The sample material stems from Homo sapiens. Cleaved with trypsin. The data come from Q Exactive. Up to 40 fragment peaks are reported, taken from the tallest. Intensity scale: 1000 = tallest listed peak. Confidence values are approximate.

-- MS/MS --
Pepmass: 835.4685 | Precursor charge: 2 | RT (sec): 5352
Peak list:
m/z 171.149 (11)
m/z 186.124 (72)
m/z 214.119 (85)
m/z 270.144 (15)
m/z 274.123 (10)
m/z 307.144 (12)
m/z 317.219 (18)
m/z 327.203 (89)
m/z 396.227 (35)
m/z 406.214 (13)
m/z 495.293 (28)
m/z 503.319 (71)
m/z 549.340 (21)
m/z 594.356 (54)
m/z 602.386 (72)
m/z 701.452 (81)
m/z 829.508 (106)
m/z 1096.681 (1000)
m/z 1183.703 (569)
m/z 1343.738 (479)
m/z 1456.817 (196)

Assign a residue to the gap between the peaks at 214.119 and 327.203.
The two peaks differ by 113.084; this matches leucine or isoleucine (L/I), residue mass 113.084.

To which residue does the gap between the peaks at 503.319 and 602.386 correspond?
The two peaks differ by 99.067; this matches valine (V), residue mass 99.068.

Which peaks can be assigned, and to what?
1096.681 (y(11)); 1183.703 (y(12)); 1343.738 (y(13)); 1456.817 (y(14)); 829.508 (y(8)); 327.203 (b(3)); 214.119 (b(2)); 701.452 (y(7)); 602.386 (y(6)); 186.124 (a(2)); 503.319 (y(5)); 396.227 (int. PGIQ); 495.293 (int. PGIQV); 317.219 (y(3)); 274.123 (int. LC[+57.0215])

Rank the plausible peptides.
NVLC[+57.0215]SPGIQVVSVGIK 0.99

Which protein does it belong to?
Collagen alpha-1(VI) chain (COL6A1, P12109), residues 742 to 757.

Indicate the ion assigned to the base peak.
The peak at m/z 1096.681 is the ion y(11), which here means the last 11 residues (PGIQVVSVGIK), charge 1+.